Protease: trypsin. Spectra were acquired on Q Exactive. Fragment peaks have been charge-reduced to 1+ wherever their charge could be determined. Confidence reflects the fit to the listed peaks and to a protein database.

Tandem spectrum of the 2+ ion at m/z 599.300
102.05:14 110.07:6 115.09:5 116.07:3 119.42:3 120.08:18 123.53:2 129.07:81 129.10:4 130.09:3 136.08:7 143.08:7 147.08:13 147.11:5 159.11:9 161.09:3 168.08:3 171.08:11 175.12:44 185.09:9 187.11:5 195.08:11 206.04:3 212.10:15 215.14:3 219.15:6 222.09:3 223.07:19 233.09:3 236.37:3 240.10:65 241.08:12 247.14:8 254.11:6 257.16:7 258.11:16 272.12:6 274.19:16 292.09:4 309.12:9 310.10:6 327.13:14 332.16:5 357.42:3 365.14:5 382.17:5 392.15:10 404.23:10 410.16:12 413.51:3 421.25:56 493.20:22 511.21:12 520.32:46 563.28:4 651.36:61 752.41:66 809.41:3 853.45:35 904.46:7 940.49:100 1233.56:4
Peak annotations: y1+ +R = 175.12; y2+ +V = 274.19; y3+ +F = 421.25; y4+ +V = 520.32; y5+ +M = 651.36; y6+ +T = 752.41; y7+ +T = 853.45; y8+ +S = 940.49; b2+ +EQ = 258.11; y2-NH3+ = 257.16; y3-NH3+ = 404.23; b2-H2O+ = 240.10; b2-NH3+ = 241.08; b3-H2O+ = 327.13; a1+ = 102.05; internal-VF-CO = 219.15; internal-TM = 233.09; internal-VF = 247.14; internal-TMV = 332.16; immonium F = 120.08
Likeliest peptide: EQSTTMVFVR [firm, 99%]
Elemental formula: C51H84N14O17S; Monoisotopic mass: 1196.5860 Da; Explained intensity: 63%; Bonds covered: 8 of 9; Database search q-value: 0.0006; Precursor neutral mass: 1196.585 Da; Order taken from the database: E1-Q2